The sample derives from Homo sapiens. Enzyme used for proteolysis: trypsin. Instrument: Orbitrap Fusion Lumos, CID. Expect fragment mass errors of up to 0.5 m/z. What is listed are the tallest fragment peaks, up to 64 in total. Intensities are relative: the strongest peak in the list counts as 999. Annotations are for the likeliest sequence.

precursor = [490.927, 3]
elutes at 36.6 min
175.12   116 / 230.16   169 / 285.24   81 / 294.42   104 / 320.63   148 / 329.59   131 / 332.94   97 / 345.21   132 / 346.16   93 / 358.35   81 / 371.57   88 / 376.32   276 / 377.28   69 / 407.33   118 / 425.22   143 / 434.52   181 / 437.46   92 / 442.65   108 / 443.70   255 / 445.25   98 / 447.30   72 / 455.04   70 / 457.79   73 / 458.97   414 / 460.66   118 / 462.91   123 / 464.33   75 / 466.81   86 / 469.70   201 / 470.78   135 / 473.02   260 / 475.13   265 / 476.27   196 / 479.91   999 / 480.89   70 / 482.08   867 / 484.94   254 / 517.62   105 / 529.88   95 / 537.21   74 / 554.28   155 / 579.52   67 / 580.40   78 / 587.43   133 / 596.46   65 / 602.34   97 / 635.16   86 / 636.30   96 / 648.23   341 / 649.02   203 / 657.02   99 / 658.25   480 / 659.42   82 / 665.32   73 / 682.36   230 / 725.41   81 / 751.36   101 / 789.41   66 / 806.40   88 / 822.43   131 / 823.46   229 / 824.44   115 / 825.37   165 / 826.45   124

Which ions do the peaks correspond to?
| m/z | ion |
|---|---|
| 175.12 | y1 |
| 358.35 | b1 |
| 407.33 | y6++ |
| 425.22 | y3 |
| 442.65 | y7++ |
| 458.97 | b6++ or b2 |
| 537.21 | y4-NH3 |
| 554.28 | y4 |
| 580.40 | b8++ |
| 587.43 | b3 |
| 658.25 | b4 |
| 659.42 | b4 M+1 |
| 665.32 | y5-NH3 |
| 682.36 | y5 |
| 789.41 | b5 |

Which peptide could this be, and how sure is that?
[TMT6plex]-QTQAMQELHR (prob. 0.99)